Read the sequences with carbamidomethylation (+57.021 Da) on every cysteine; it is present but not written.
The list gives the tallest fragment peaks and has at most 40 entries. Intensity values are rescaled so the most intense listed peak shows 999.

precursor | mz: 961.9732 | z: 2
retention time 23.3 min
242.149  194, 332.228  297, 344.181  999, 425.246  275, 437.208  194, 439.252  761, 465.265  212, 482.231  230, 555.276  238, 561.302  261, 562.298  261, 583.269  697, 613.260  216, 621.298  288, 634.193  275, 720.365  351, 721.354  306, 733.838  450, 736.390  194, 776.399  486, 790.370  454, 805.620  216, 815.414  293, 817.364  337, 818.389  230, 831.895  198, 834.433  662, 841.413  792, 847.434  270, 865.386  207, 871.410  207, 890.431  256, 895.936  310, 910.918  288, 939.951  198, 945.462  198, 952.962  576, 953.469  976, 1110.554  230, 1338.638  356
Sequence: LETIQTEFNASQNDGKK
Estimated probability: 99%
Modified residues: none
Calculated monoisotopic mass: 1921.9381 Da
Error: -3.3 ppm
Bonds covered: 8 of 16
Order taken from the database: L1-T3, T6-E7, F8-N9, S11-Q12, N13-D14, G15-K17
Annotated peaks:
242.149  194 <int. IQ>, 332.228  297 <y3>, 344.181  999 <b3>, 425.246  275 <none>, 437.208  194 <none>, 439.252  761 <b4-H2O>, 465.265  212 <none>, 482.231  230 <none>, 555.276  238 <none>, 561.302  261 <y5>, 562.298  261 <none>, 583.269  697 <none>, 613.260  216 <none>, 621.298  288 <none>, 634.193  275 <none>, 720.365  351 <none>, 721.354  306 <none>, 733.838  450 <y13(2+)>, 736.390  194 <none>, 776.399  486 <y7>, 790.370  454 <none>, 805.620  216 <none>, 815.414  293 <b7>, 817.364  337 <none>, 818.389  230 <none>, 831.895  198 <y15-H2O(2+)>, 834.433  662 <none>, 841.413  792 <none>, 847.434  270 <y8>, 865.386  207 <none>, 871.410  207 <none>, 890.431  256 <none>, 895.936  310 <none>, 910.918  288 <none>, 939.951  198 <none>, 945.462  198 <b8-NH3>, 952.962  576 <precursor-H2O(2+)>, 953.469  976 <precursor-NH3(2+)>, 1110.554  230 <none>, 1338.638  356 <y12>

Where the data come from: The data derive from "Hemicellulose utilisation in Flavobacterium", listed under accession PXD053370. Taxonomy: Flavobacterium sp. F52. Digestion protease: trypsin. Which instrument? Orbitrap Fusion.